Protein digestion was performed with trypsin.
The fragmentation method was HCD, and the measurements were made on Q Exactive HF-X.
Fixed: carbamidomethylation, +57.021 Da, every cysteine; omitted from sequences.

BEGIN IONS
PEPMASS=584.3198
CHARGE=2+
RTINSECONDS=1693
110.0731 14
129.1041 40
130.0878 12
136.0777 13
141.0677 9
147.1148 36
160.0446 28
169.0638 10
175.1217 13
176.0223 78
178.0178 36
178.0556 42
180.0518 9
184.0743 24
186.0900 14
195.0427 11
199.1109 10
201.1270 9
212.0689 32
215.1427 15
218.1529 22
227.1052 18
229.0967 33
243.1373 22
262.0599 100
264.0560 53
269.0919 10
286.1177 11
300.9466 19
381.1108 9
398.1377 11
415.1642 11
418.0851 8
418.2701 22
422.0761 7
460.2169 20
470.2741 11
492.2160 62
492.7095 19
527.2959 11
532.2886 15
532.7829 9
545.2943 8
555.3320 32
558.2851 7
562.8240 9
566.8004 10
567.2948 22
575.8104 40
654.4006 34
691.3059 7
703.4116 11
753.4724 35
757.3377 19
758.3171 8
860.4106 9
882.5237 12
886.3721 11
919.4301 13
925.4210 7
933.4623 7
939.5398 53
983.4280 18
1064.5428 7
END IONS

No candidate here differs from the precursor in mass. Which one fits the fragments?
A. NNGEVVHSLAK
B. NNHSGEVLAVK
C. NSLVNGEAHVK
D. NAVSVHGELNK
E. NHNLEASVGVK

A, i.e. NNGEVVHSLAK.

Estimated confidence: 99%
Assignments:
y1: 147.1148
y2: 218.1529
y4: 418.2701
y5: 555.3320
y6: 654.4006
y7: 753.4724
y8: 882.5237
y9: 939.5398
y9²⁺: 470.2741
y10²⁺: 527.2959
b2: 229.0967
b3: 286.1177
b4: 415.1642
y1-H2O: 129.1041
y1-NH3: 130.0878
y2-NH3: 201.1270
b2-NH3: 212.0689
b3-NH3: 269.0919
b4-NH3: 398.1377
b9-NH3: 933.4623
precursor-NH3²⁺: 575.8104
Imm-H: 110.0731